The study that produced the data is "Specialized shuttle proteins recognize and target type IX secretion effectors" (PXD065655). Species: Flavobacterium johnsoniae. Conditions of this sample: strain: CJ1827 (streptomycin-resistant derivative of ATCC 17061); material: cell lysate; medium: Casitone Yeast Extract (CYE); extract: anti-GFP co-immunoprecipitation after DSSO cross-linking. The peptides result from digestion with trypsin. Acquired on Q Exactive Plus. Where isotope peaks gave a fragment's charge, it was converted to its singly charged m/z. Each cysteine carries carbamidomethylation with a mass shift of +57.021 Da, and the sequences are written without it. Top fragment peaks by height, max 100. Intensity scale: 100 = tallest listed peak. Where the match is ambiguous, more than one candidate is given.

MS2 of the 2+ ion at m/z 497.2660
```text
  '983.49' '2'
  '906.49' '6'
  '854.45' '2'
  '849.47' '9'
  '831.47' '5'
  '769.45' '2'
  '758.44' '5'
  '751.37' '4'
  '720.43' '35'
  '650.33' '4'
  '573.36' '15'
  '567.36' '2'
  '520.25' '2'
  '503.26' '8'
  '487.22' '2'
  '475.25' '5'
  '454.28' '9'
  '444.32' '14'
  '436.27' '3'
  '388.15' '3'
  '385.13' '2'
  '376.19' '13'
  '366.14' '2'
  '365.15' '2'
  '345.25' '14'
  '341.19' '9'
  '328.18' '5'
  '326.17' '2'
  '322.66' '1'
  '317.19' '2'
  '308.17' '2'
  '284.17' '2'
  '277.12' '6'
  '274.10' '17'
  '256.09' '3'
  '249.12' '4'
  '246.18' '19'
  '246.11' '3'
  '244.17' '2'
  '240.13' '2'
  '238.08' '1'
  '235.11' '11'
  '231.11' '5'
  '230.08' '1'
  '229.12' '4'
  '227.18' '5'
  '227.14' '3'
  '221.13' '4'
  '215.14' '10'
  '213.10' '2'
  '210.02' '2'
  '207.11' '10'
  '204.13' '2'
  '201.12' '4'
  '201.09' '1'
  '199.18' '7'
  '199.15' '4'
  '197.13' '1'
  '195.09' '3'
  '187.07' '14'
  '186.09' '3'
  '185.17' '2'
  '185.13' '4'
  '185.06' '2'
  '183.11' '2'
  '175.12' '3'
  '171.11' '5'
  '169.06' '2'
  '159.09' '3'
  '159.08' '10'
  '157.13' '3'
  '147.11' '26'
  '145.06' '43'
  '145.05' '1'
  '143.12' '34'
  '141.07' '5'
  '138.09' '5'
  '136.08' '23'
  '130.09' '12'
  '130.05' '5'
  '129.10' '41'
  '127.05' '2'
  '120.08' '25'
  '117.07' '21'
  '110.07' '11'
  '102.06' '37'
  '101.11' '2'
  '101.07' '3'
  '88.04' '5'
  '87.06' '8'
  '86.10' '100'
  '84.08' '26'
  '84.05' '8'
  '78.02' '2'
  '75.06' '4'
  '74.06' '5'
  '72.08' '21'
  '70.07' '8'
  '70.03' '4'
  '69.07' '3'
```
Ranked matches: {"SGEFEVVVK": 0.99}
Elemental formula: C45H72N10O15 | Intensity explained: 49% | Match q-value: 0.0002 | Protein's organism: Flavobacterium johnsoniae | Measured neutral mass: 992.517 Da
Marked peaks: 145.06 b(2), 129.10 y(1)-H2O, 102.06 imm E, 720.43 y(6), 147.11 y(1), 84.08 imm K-NH3, 120.08 imm F, 117.07 a(2), 72.08 imm V, 246.18 y(2), 274.10 b(3), 573.36 y(5), 345.25 y(3), 444.32 y(4), 376.19 internal FEV, 130.09 y(1)-NH3, 849.47 y(7), 84.05 imm E-H2O, 906.49 y(8), 475.25 internal FEVV, 328.18 internal EVV, 256.09 b(3)-H2O, 246.11 a(3), 127.05 b(2)-H2O, 101.11 imm K